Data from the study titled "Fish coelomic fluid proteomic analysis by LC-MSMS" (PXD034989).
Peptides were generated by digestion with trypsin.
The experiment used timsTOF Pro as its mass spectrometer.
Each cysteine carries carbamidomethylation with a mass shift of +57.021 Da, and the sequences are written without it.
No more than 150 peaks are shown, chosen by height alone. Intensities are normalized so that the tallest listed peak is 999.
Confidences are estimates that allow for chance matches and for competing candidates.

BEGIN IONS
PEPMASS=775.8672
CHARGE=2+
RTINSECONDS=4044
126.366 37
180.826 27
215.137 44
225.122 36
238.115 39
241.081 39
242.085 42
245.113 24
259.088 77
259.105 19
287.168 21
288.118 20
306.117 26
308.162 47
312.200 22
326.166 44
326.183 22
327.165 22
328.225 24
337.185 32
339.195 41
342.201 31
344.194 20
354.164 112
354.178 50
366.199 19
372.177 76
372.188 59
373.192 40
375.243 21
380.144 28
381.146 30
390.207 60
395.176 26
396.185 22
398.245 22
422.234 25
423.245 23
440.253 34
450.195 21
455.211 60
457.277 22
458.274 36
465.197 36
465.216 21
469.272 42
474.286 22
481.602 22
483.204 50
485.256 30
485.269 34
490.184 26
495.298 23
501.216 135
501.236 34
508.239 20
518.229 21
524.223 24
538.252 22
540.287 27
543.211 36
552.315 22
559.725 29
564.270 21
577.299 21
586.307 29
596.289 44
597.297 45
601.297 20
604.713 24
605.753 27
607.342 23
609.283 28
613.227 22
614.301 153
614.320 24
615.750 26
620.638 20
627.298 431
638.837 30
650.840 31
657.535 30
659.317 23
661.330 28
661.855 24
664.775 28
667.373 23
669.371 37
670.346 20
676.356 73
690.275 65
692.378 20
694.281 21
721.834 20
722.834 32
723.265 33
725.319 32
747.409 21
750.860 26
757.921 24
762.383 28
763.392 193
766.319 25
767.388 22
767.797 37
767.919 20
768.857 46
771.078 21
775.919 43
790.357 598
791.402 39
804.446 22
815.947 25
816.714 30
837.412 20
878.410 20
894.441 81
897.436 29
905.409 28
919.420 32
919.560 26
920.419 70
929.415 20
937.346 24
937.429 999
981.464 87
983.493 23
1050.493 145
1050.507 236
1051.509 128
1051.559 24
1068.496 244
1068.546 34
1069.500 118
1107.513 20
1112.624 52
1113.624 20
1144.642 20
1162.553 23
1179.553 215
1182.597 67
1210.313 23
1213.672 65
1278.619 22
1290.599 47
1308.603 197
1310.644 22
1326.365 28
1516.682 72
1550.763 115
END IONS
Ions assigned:
mz,ion
627.298,y5
790.357,y6
937.429,y7
1050.507,y8
1179.553,y9
1308.603,y10
372.177,b3
501.216,b4
614.301,b5
508.239,y4-H2O
609.283,y5-H2O
919.420,y7-H2O
920.419,y7-NH3
1290.599,y10-H2O
225.122,b2-H2O
354.164,b3-H2O
483.204,b4-H2O
596.289,b5-H2O
215.137,a2
586.307,a5
380.144,int TYD
485.256,int IEEI
543.211,int YTYD
1051.509,y8 iso1
Interpretation: EIEEIFYTYDTK, almost certain, 99%
Modifications: none
Elemental formula: C72H103N13O25
Precursor mass error: +0.7 ppm
Bond coverage: 6 of 11
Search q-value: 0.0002